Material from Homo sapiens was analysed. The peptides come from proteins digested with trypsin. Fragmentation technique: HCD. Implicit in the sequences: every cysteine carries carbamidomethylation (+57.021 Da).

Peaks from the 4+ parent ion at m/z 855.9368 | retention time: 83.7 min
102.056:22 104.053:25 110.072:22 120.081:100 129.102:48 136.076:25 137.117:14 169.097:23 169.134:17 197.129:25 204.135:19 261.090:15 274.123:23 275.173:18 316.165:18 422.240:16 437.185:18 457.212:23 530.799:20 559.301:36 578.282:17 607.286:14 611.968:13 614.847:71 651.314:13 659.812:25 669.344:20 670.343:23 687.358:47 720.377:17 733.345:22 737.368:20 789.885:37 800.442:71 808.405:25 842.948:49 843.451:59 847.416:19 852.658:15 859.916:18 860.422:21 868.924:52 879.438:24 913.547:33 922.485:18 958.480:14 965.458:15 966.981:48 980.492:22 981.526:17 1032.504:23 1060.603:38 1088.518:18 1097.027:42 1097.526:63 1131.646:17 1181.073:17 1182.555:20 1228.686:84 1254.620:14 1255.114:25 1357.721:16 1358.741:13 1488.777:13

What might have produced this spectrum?
FKQQHEDNKYFLGTPVMEPAFIIQHFAGK (98%)

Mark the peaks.
y2+ +GK: 204.135
y3+ +A: 275.173
y4+ +F: 422.240
y5+ +H: 559.301
y6+ +Q: 687.358
y7+ +I: 800.442
y9+ +FI: 1060.603
y9++: 530.799
y11+ +PA: 1228.686
y11++: 614.847
y12+ +E: 1357.721
y13+ +M: 1488.777
y15++ +PV: 842.948
b5+: 669.344
b7++ +ED: 457.212
b9++ +NK: 578.282
b10++ +Y: 659.812
b11++ +F: 733.345
b12++ +L: 789.885
b14++ +GT: 868.924
b15+++ +P: 611.968
b16++ +V: 966.981
b17++ +M: 1032.504
b18++ +E: 1097.027
b20++ +PA: 1181.073
y1-H2O+: 129.102
b14-H2O++: 859.916
b16-NH3++: 958.480
b18-NH3++: 1088.518
int. PA: 169.097
int. PV-CO: 169.134
int. PV: 197.129
int. ME: 261.090
int. PAF: 316.165
imm E: 102.056
imm M: 104.053
imm H: 110.072
imm F: 120.081
imm Y: 136.076
y15++ iso1: 843.451
b14-H2O++ iso1: 860.422
b18++ iso1: 1097.526

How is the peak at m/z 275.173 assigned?
m/z 275.173, ion y3+, the last 3 residues (AGK), charge 1+.

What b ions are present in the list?
b5, b7, b9, b10, b11, b12, b14, b15, b16, b17, b18 and b20.